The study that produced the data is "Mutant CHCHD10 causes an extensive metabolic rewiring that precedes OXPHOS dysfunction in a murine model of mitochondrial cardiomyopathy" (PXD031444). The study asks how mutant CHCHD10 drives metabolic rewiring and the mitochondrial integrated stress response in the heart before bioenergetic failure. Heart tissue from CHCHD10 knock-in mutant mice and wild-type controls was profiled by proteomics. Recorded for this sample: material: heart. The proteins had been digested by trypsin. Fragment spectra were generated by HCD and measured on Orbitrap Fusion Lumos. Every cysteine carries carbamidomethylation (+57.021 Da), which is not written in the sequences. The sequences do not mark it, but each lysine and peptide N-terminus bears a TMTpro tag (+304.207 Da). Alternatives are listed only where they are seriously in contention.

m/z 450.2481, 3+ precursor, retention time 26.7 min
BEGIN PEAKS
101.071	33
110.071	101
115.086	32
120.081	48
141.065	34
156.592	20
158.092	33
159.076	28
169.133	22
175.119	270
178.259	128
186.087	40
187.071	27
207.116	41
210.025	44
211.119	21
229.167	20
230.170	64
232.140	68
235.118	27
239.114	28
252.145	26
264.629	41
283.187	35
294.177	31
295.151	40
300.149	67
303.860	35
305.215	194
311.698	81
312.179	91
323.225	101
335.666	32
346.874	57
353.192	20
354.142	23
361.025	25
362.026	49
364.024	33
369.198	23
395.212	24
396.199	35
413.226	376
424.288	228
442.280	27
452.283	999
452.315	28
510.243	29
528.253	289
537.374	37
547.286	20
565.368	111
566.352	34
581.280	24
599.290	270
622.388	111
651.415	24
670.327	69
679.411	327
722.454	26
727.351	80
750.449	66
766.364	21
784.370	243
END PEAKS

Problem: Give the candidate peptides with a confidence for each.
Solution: FIGGAADTHR, 99%

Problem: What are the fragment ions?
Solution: 110.071 Imm-H | 120.081 Imm-F | 156.592 y(2)++ | 158.092 y(1)-NH3 | 159.076 internal-AD-CO | 175.119 y(1) | 186.087 internal-GGA | 187.071 internal-AD | 207.116 y(3)++ | 211.119 internal-TH-CO | 239.114 internal-TH | 264.629 y(4)++ | 295.151 y(2)-NH3 | 300.149 y(5)++ | 305.215 whole tag | 312.179 y(2) | 335.666 y(6)++ | 354.142 internal-DTH | 395.212 y(3)-H2O | 396.199 y(3)-NH3 | 413.226 y(3) | 424.288 a(1) | 452.283 b(1) | 510.243 y(4)-H2O | 528.253 y(4) | 537.374 a(2) | 565.368 b(2) | 581.280 y(5)-H2O | 599.290 y(5) | 622.388 b(3) | 651.415 a(4) | 670.327 y(6) | 679.411 b(4) | 722.454 a(5) | 727.351 y(7) | 750.449 b(5) | 766.364 y(8)-H2O | 784.370 y(8)

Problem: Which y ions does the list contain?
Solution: y1, y2, y3, y4, y5, y6, y7 and y8.

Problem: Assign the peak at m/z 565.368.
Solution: m/z 565.368 = b(2); the first 2 residues (FI), charge 1+.

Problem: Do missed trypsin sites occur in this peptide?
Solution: No, none.

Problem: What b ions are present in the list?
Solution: b1, b2, b3, b4 and b5.